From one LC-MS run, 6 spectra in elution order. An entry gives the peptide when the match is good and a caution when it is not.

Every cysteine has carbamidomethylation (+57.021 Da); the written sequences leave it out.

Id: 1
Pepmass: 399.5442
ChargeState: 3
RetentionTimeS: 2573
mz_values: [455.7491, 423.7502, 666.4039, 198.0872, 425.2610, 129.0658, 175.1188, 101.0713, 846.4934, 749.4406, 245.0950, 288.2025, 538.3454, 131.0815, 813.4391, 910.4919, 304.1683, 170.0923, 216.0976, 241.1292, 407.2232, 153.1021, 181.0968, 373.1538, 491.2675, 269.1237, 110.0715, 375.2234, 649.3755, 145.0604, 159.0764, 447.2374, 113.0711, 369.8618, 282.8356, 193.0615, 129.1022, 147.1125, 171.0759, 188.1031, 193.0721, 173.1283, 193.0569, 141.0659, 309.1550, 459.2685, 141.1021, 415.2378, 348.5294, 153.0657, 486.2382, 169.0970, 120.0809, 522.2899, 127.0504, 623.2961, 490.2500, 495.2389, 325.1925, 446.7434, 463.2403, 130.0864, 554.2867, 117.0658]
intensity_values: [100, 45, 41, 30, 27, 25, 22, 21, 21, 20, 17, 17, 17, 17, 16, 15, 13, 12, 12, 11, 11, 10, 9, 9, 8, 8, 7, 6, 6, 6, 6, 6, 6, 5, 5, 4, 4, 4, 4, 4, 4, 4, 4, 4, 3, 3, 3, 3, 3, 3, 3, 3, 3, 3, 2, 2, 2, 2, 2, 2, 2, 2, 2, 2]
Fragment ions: 175.1188 -> y1+; 288.2025 -> y2+; 425.2610 -> y3+; 538.3454 -> y4+; 666.4039 -> y5+; 813.4391 -> y6+; 407.2232 -> y6++; 910.4919 -> y7+; 455.7491 -> y7++; 491.2675 -> y8++; 129.0658 -> b2+; 216.0976 -> b3+; 649.3755 -> y5-NH3+; 325.1925 -> y5-NH3++; 749.4406 -> y6-CH4SO+; 375.2234 -> y6-CH4SO++; 846.4934 -> y7-CH4SO+; 423.7502 -> y7-CH4SO++; 447.2374 -> y7-NH3++; 459.2685 -> y8-CH4SO++; 554.2867 -> y10-H2O++; 198.0872 -> b3-H2O+; 269.1237 -> b4-H2O+; 101.0713 -> a2+; 188.1031 -> a3+; 117.0658 -> internal GS-CO; 127.0504 -> internal GS-H2O; 131.0815 -> internal SA-CO; 141.0659 -> internal SA-H2O; 141.1021 -> internal AP-CO; 145.0604 -> internal GS; 159.0764 -> internal SA; 169.0970 -> internal AP; 245.0950 -> internal PM[Oxidation]; 373.1538 -> internal PM[Oxidation]Q; 486.2382 -> internal PM[Oxidation]QL; 623.2961 -> internal PM[Oxidation]QLH; 110.0715 -> immonium H
First choice: AGSAPM[Oxidation]QLHLR
Probability correct: 99%
Calculated mass: 1195.6132 Da
Bonds covered: 9 of 10

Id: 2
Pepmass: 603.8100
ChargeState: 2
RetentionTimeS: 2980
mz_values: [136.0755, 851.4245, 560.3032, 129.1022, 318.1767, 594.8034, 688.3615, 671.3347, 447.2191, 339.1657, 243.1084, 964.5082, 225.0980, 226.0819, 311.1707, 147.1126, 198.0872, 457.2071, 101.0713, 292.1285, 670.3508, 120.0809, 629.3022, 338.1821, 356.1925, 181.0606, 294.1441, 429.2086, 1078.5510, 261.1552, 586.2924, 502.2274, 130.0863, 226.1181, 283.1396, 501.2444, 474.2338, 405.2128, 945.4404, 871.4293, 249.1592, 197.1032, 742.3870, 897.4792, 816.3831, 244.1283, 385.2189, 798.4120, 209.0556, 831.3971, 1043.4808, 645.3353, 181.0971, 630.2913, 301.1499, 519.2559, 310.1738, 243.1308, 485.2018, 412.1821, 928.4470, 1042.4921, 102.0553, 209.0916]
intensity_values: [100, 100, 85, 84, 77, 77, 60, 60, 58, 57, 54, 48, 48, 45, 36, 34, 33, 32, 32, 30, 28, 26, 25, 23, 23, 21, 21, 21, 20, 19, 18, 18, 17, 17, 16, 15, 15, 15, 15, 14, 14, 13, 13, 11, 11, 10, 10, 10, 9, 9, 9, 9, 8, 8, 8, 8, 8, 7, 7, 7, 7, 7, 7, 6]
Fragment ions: 147.1126 -> y1+; 261.1552 -> y2+; 318.1767 -> y3+; 447.2191 -> y4+; 560.3032 -> y5+; 688.3615 -> y6+; 851.4245 -> y7+; 964.5082 -> y8+; 1078.5510 -> y9+; 243.1084 -> b2+; 356.1925 -> b3+; 519.2559 -> b4+; 129.1022 -> y1-H2O+; 130.0863 -> y1-NH3+; 244.1283 -> y2-NH3+; 301.1499 -> y3-NH3+; 429.2086 -> y4-H2O+; 670.3508 -> y6-H2O+; 671.3347 -> y6-NH3+; 225.0980 -> b2-H2O+; 226.0819 -> b2-NH3+; 338.1821 -> b3-H2O+; 339.1657 -> b3-NH3+; 501.2444 -> b4-H2O+; 502.2274 -> b4-NH3+; 629.3022 -> b5-H2O+; 630.2913 -> b5-NH3+; 742.3870 -> b6-H2O+; 871.4293 -> b7-H2O+; 928.4470 -> b8-H2O+; 1042.4921 -> b9-H2O+; 1043.4808 -> b9-NH3+; 101.0713 -> a1+; 594.8034 -> prec-H2O++; 292.1285 -> internal YQ; 405.2128 -> internal LYQ; 102.0553 -> immonium E; 136.0755 -> immonium Y
First choice: QNLYQLEGNK
Probability correct: 99%
Calculated mass: 1205.6041 Da
Bonds covered: 9 of 9

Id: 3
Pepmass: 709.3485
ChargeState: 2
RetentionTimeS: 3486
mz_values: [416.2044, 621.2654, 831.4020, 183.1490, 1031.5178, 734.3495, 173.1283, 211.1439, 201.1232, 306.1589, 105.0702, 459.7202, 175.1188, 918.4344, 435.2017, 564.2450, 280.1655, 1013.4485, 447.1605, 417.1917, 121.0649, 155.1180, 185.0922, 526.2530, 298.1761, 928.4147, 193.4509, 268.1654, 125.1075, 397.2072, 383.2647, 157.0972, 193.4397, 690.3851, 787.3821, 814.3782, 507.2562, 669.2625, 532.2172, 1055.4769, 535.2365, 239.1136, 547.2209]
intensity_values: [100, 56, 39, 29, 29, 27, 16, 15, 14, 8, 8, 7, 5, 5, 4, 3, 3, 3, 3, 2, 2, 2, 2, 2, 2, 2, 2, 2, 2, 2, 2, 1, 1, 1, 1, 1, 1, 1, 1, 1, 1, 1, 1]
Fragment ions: 175.1188 -> y1+; 306.1589 -> y2+; 435.2017 -> y3+; 564.2450 -> y4+; 621.2654 -> y5+; 734.3495 -> y6+; 831.4020 -> y7+; 416.2044 -> y7++; 918.4344 -> y8+; 459.7202 -> y8++; 1031.5178 -> y9+; 417.1917 -> y3-H2O+; 547.2209 -> y4-NH3+; 814.3782 -> y7-NH3+; 507.2562 -> y9-H2O++; 157.0972 -> internal SP-CO; 173.1283 -> internal LS-CO; 183.1490 -> internal PL-CO; 185.0922 -> internal SP; 201.1232 -> internal LS; 211.1439 -> internal PL; 268.1654 -> internal PLG; 280.1655 -> internal LSP-H2O; 298.1761 -> internal LSP; 397.2072 -> internal PLGE; 526.2530 -> internal PLGEE
First choice: Q[Deamidated]EKLSPLGEEMR
Probability correct: 75%
Other candidates: QEKLSPLGEEMR at M+1 (confidence 15%)

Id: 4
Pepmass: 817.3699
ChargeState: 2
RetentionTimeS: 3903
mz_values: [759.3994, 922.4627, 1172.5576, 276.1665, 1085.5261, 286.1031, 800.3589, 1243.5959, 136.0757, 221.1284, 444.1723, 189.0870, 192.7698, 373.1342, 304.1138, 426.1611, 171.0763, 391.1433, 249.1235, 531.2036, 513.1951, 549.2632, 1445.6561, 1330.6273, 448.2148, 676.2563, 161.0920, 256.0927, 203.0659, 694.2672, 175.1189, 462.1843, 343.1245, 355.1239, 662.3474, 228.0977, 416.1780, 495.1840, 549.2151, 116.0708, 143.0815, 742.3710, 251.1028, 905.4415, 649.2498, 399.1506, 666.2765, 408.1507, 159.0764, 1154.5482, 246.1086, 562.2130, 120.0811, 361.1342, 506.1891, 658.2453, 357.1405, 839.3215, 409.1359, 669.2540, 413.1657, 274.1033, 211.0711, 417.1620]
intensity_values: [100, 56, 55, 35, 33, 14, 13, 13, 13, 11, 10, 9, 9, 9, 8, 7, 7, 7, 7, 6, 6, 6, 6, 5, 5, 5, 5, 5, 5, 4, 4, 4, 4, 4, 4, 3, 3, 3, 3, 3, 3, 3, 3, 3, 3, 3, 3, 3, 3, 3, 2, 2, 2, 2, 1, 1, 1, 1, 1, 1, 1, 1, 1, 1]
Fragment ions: 175.1189 -> y1+; 276.1665 -> y2+; 448.2148 -> y4+; 549.2632 -> y5+; 662.3474 -> y6+; 759.3994 -> y7+; 922.4627 -> y8+; 1085.5261 -> y9+; 1172.5576 -> y10+; 1243.5959 -> y11+; 1330.6273 -> y12+; 1445.6561 -> y13+; 189.0870 -> b2+; 304.1138 -> b3+; 391.1433 -> b4+; 462.1843 -> b5+; 549.2151 -> b6+; 742.3710 -> y7-NH3+; 905.4415 -> y8-NH3+; 1154.5482 -> y10-H2O+; 171.0763 -> b2-H2O+; 286.1031 -> b3-H2O+; 373.1342 -> b4-H2O+; 444.1723 -> b5-H2O+; 531.2036 -> b6-H2O+; 694.2672 -> b7-H2O+; 161.0920 -> a2+; 159.0764 -> internal SA; 203.0659 -> internal DS; 228.0977 -> internal SAS-H2O; 246.1086 -> internal SAS; 251.1028 -> internal SY; 256.0927 -> internal DSA-H2O; 274.1033 -> internal DSA; 361.1342 -> internal DSAS; 136.0757 -> immonium Y
First choice: STDSASYYPLTGDTR
Probability correct: 99%
Calculated mass: 1632.7267 Da
Bonds covered: 12 of 14

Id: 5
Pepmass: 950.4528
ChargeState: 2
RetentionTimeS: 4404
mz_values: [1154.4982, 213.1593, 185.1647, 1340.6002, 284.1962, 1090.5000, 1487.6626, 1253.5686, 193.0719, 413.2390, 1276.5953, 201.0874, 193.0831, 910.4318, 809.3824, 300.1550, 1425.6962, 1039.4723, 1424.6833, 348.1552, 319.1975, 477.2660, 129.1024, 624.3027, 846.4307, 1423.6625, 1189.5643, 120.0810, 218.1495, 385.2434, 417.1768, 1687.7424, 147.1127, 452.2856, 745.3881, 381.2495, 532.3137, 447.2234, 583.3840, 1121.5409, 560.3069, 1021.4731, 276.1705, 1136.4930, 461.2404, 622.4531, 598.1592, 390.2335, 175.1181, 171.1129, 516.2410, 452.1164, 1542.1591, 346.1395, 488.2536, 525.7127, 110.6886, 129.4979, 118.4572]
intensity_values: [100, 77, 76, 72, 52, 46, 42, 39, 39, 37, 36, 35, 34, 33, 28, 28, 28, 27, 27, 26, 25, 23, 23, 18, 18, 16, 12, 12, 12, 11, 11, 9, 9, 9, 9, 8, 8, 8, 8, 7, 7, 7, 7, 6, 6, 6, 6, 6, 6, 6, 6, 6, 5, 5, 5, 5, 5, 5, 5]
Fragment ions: 147.1127 -> y1+; 218.1495 -> y2+; 319.1975 -> y3+; 390.2335 -> y4+; 477.2660 -> y5+; 624.3027 -> y6+; 809.3824 -> y8+; 910.4318 -> y9+; 1039.4723 -> y10+; 1154.4982 -> y11+; 1253.5686 -> y12+; 1340.6002 -> y13+; 1487.6626 -> y14+; 1687.7424 -> y16+; 213.1593 -> b2+; 284.1962 -> b3+; 413.2390 -> b4+; 560.3069 -> b5+; 1276.5953 -> b12+; 129.1024 -> y1-H2O+; 745.3881 -> y8-CH4SO+; 846.4307 -> y9-CH4SO+; 1090.5000 -> y11-CH4SO+; 1136.4930 -> y11-H2O+; 1189.5643 -> y12-CH4SO+; 1423.6625 -> y14-CH4SO+; 185.1647 -> a2+; 385.2434 -> a4+; 532.3137 -> a5+; 171.1129 -> internal VA; 201.0874 -> internal AE; 300.1550 -> internal VAE; 348.1552 -> internal AEF; 447.2234 -> internal VAEF; 120.0810 -> immonium F
First choice: IVAEFSVDETGQM[Oxidation]SATAK
Probability correct: 99%
Calculated mass: 1898.8932 Da
Bonds covered: 15 of 17

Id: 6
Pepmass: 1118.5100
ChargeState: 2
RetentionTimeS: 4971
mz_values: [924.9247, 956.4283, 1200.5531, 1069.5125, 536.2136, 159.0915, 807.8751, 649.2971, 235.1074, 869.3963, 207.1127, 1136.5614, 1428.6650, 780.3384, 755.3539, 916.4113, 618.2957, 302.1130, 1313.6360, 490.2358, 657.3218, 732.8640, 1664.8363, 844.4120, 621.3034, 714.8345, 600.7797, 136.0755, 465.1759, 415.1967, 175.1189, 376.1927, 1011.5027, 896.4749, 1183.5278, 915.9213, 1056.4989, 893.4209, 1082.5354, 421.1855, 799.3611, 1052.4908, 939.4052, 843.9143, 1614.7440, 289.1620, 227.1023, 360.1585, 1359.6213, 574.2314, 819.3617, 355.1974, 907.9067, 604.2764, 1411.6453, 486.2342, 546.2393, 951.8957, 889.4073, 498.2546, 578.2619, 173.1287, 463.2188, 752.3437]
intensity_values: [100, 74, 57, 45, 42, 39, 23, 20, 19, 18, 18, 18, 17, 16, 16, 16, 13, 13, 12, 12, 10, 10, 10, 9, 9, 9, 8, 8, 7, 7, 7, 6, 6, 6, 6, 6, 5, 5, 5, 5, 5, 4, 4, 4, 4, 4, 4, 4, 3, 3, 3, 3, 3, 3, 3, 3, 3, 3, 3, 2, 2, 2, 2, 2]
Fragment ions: 175.1189 -> y1+; 289.1620 -> y2+; 376.1927 -> y3+; 490.2358 -> y4+; 618.2957 -> y5+; 755.3539 -> y6+; 869.3963 -> y7+; 956.4283 -> y8+; 1069.5125 -> y9+; 1200.5531 -> y10+; 600.7797 -> y10++; 1313.6360 -> y11+; 657.3218 -> y11++; 1428.6650 -> y12+; 714.8345 -> y12++; 1614.7440 -> y13+; 807.8751 -> y13++; 889.4073 -> y14++; 924.9247 -> y15++; 939.4052 -> y8-NH3+; 1052.4908 -> y9-NH3+; 1183.5278 -> y10-NH3+; 1411.6453 -> y12-NH3+; 799.3611 -> y13-NH3++; 915.9213 -> y15-H2O++; 916.4113 -> y15-NH3++; 207.1127 -> internal AY-CO; 235.1074 -> internal AY; 302.1130 -> internal WD; 360.1585 -> internal DIM; 415.1967 -> internal WDI; 421.1855 -> internal AYW; 465.1759 -> internal YWD; 536.2136 -> internal AYWD; 546.2393 -> internal WDIM; 578.2619 -> internal YWDI; 136.0755 -> immonium Y; 159.0915 -> immonium W
First choice: [Carbamyl]-MGRAYWDIMISNHQNSNR
Probability correct: 99%
Calculated mass: 2235.0062 Da
Bonds covered: 15 of 17

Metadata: Sample from Homo sapiens. Sample details: extract: depleted plasma, basic reversed-phase peptide fraction; fraction: 5. Ions fragmented via HCD.